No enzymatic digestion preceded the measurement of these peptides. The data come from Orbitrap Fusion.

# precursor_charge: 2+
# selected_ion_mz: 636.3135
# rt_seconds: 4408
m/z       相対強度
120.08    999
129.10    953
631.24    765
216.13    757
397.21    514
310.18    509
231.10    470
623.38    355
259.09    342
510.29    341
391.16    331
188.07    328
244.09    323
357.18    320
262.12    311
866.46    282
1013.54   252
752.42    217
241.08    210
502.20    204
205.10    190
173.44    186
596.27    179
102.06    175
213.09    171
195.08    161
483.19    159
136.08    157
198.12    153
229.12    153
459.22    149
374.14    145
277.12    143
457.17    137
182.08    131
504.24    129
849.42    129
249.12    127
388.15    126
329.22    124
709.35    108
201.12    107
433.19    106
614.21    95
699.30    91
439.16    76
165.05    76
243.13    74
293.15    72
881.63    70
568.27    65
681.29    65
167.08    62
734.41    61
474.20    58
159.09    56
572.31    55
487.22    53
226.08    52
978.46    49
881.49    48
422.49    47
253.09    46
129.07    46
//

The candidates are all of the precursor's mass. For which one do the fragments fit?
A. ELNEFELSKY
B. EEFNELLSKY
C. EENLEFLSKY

Choice B (EEFNELLSKY). A count of matched b and y ions gives 6 for A, 9 for B and 6 for C.

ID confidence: 0.99
Assignments:
102.06 → a1
120.08 → Imm-F
136.08 → Imm-Y
182.08 → y1
198.12 → int. SK-H2O
201.12 → int. LS
216.13 → int. SK
226.08 → int. NE-H2O
231.10 → a2
241.08 → b2-H2O
243.13 → int. EL
244.09 → int. NE
249.12 → int. EF-CO
259.09 → b2
262.12 → int. FN
277.12 → int. EF
293.15 → y2-NH3
310.18 → y2
329.22 → int. LSK
357.18 → int. NEL
388.15 → b3-H2O
391.16 → int. EFN
397.21 → y3
502.20 → b4-H2O
504.24 → int. FNEL
510.29 → y4
623.38 → y5
631.24 → b5-H2O
734.41 → y6-H2O
752.42 → y6
866.46 → y7
1013.54 → y8